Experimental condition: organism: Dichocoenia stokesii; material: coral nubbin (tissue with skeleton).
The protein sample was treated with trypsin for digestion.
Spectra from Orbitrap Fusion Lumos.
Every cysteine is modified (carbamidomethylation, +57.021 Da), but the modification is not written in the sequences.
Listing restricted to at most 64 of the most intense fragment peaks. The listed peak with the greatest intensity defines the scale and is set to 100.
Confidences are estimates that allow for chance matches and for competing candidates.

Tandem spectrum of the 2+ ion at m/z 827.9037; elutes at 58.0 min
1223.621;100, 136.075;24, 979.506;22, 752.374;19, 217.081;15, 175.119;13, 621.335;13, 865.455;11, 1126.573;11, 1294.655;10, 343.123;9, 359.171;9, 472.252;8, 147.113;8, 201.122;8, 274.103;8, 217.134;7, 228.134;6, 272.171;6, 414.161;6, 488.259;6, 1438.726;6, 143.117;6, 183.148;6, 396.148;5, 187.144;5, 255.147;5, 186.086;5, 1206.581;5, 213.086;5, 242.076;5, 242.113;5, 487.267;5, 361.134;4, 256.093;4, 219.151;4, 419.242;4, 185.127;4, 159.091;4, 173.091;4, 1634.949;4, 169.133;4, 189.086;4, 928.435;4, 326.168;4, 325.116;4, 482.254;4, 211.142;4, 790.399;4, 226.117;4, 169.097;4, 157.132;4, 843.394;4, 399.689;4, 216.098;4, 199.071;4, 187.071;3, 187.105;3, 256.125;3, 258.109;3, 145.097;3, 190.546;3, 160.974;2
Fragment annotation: {"175.119": "y1 +R", "272.171": "y2 +P", "419.242": "y3 +F", "621.335": "y5 +TT", "752.374": "y6 +M", "865.455": "y7 +L", "979.506": "y8 +N", "1126.573": "y9 +F", "1223.621": "y10 +P", "1294.655": "y11 +A", "1438.726": "y13 +GS", "217.081": "b2 +TD", "274.103": "b3 +G", "361.134": "b4 +S", "255.147": "y2-NH3", "199.071": "b2-H2O", "256.093": "b3-H2O", "343.123": "b4-H2O", "414.161": "b5-H2O", "189.086": "a2", "169.097": "int(AP)", "216.098": "int(GSA)", "228.134": "int(NL)", "359.171": "int(PFN)", "472.252": "int(PFNL)"}
Peptide: TDGSAPFNLMTTFPR
ID confidence: fairly confident, 90%
Precursor mass error: +6.5 ppm
Backbone bonds with an ion: 12 of 14
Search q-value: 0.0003
Precursor neutral mass: 1653.793 Da
Stretches of unproven order: T1-D2